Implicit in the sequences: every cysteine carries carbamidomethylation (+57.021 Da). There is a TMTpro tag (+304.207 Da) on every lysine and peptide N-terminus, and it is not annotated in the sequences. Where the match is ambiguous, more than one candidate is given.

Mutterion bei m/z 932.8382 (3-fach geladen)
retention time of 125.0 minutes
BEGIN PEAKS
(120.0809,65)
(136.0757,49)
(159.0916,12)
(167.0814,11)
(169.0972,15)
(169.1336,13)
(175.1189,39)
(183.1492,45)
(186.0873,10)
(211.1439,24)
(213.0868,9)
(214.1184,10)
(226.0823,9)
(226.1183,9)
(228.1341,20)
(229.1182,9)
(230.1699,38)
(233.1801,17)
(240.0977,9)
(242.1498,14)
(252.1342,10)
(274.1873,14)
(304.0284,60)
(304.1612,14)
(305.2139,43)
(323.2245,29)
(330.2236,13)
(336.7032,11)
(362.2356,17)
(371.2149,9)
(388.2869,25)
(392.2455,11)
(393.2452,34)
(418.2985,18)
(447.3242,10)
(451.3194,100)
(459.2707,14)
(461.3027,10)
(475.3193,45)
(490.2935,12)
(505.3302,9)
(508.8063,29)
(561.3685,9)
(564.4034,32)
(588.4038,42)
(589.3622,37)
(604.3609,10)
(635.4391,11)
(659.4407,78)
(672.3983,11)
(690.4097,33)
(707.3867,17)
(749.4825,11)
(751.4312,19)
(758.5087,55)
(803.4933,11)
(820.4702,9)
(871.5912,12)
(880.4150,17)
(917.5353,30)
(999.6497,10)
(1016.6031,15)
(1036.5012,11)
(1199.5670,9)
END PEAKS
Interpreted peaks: 175.1189 = y1 +R, 304.1612 = y2 +E, 880.4150 = y7, 1036.5012 = y9 +GV, 1199.5670 = y10 +Y, 362.2356 = b1 +G, 475.3193 = b2 +I, 588.4038 = b3 +I, 659.4407 = b4 +A, 758.5087 = b5 +V, 871.5912 = b6 +L, 999.6497 = b7 +Q, 447.3242 = a2, 120.0809 = immonium F, 136.0757 = immonium Y, 305.2139 = cleaved tag
Proposed peptide: GIIAVLQPIMQEYGVSFVNEER
Certainty: 99%
Alternatives: none close
Formula: C120[13C]7H203N29[15N]2O37S
Calculated monoisotopic mass: 2795.4852 Da
Precursor mass error: +2.7 ppm
Protein's organism: Rattus norvegicus
Measured neutral mass: 2795.493 Da
Stretches of unproven order: P8-E12, G14-V15, S16-E20

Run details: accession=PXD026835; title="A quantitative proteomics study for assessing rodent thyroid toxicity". Organism(s): Rattus norvegicus. Digestion enzyme: trypsin. Acquired on Q Exactive HF with HCD.